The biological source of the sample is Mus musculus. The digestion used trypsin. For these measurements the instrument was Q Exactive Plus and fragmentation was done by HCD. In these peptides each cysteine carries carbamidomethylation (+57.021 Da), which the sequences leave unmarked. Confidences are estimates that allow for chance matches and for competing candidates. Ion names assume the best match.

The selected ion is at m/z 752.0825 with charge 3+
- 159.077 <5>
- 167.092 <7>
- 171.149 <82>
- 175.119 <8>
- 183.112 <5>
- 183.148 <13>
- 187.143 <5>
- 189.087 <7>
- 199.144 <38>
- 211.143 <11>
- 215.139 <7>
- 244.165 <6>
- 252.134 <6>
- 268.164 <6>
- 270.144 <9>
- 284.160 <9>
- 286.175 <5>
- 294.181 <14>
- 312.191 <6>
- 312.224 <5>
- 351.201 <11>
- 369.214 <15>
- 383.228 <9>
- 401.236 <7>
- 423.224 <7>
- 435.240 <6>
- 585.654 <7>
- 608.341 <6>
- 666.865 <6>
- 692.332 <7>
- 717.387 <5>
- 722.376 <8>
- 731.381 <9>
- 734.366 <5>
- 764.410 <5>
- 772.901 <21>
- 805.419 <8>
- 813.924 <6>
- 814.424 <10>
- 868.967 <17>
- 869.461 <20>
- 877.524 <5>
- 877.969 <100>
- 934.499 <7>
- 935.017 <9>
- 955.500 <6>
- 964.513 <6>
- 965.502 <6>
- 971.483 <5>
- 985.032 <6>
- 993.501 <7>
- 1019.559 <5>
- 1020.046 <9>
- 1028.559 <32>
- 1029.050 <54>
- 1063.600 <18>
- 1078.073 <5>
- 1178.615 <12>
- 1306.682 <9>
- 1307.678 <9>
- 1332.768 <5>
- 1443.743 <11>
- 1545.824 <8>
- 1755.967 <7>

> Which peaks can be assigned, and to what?
y2+ (294.181); y3+ (423.224); y5+ (608.341); y7+ (877.524); y8+ (1063.600); y9+ (1178.615); y10+ (1306.682); y11+ (1443.743); y11++ (722.376); y12++ (772.901); y14++ (877.969); y15++ (934.499); y16++ (985.032); y17++ (1028.559); y18++ (1078.073); b2+ (199.144); b3+ (286.175); y14-H2O++ (868.967); y14-NH3++ (869.461); y17-NH3++ (1020.046); b3-H2O+ (268.164); b4-H2O+ (369.214); a2+ (171.149); int LP-CO (183.148); int TL-CO (187.143); int ST (189.087); int LP (211.143); int TL (215.139); int TLP (312.191); int VSTL (401.236); int PITHQD (692.332); y10+ iso1 (1307.678)

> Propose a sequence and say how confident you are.
VVSTLPITHQDWLRGKEFK
Certainty: 0.99
Other contenders: none found

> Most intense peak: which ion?
mz=877.969; ion=y14++; description=the last 14 residues (PITHQDWLRGKEFK), charge 2+